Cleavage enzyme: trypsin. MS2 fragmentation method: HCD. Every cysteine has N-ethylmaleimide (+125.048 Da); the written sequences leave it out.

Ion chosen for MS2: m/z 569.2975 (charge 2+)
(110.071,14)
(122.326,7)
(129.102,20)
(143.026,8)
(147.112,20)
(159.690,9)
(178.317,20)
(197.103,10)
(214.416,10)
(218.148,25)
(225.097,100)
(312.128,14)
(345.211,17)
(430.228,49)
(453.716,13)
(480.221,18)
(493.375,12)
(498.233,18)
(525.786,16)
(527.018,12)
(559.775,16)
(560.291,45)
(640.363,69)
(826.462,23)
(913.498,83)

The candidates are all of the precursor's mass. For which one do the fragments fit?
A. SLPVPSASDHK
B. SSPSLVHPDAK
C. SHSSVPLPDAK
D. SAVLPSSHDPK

(C)
Matched b and y fragment ions: 2 for A, 4 for B, 10 for C and 2 for D.

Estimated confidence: 0.99
Explained peaks: 110.07 imm. H, 129.10 y1-H2O, 147.11 y1, 197.10 a2, 218.15 y2, 225.10 b2, 312.13 b3, 430.23 y4, 480.22 b5-H2O, 498.23 b5, 525.79 y10++, 560.29 parent-H2O++, 640.36 y6, 826.46 y8, 913.50 y9